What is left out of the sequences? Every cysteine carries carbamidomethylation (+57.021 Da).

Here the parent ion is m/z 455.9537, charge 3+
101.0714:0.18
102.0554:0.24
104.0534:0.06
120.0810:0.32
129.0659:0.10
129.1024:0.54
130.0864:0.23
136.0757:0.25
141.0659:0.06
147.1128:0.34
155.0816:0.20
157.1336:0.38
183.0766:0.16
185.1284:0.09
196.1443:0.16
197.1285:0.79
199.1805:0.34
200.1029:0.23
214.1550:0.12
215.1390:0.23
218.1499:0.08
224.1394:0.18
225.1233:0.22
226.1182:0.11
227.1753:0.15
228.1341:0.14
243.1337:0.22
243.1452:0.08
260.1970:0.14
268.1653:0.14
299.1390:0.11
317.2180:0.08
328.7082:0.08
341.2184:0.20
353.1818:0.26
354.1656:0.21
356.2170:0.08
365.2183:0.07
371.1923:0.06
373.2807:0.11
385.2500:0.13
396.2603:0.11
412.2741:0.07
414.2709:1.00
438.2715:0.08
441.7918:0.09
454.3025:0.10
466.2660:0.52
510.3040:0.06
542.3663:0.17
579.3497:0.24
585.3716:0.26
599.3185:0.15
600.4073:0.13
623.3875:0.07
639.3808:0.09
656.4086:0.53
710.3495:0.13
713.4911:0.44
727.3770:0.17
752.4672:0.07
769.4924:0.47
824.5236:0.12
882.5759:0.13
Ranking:
1. QLELLLNKPGLK, probability 0.50
2. QLELILNKPGLK, probability 0.50
These differ only by I and L, which have the same mass.
Annotation, assuming the first: 147.1128 [y1], 260.1970 [y2], 317.2180 [y3], 414.2709 [y4], 542.3663 [y5], 656.4086 [y6], 328.7082 [y6^2+], 769.4924 [y7], 385.2500 [y7^2+], 882.5759 [y8], 441.7918 [y8^2+], 371.1923 [b3], 129.1024 [y1-H2O], 130.0864 [y1-NH3], 396.2603 [y4-H2O], 639.3808 [y6-NH3], 752.4672 [y7-NH3], 224.1394 [b2-H2O], 225.1233 [b2-NH3], 353.1818 [b3-H2O], 354.1656 [b3-NH3], 466.2660 [b4-H2O], 579.3497 [b5-H2O], 101.0714 [a1], 214.1550 [a2], 155.0816 [internal-PG], 199.1805 [internal-LL-CO], 215.1390 [internal-LE-CO], 227.1753 [internal-LL], 228.1341 [internal-LN], 243.1337 [internal-LE], 243.1452 [internal-NK], 268.1653 [internal-PGL], 341.2184 [internal-LLN], 356.2170 [internal-LEL], 454.3025 [internal-LLLN], 102.0554 [immonium E]

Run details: The sample material stems from Dicentrarchus labrax. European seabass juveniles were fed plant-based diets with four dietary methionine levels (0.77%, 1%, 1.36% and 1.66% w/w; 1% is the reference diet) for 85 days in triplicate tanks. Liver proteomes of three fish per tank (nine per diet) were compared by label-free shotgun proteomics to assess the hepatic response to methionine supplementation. Sample conditions: material: liver; time: 85 days of feeding. The peptides come from proteins digested with trypsin. Note that the instrument was Q Exactive.